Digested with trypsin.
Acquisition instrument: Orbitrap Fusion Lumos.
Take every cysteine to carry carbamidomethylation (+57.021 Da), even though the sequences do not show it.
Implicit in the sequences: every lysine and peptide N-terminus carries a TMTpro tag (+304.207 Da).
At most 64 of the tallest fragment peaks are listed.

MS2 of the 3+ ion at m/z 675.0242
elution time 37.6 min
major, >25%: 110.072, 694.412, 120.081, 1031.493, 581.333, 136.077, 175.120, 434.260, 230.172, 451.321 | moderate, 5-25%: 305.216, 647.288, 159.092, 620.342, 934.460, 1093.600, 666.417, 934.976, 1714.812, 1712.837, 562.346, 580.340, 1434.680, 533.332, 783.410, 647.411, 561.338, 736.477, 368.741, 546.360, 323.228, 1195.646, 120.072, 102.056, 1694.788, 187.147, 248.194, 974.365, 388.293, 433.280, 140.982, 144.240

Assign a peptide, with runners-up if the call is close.
EWYFGNADKER
Assignment confidence: near certain

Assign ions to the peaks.
102.056 imm. E
120.081 imm. F
136.077 imm. Y
159.092 imm. W
175.120 y1
305.216 whole tag
368.741 y3^2
434.260 b1
620.342 b2
736.477 y3
783.410 b3
1093.600 y7

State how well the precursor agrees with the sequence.
+2.5 ppm, based on a calculated m/z of 675.0225.

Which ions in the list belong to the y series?
y1, y3 and y7.

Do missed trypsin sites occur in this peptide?
Missed cleavages: 1; C-terminal to K9.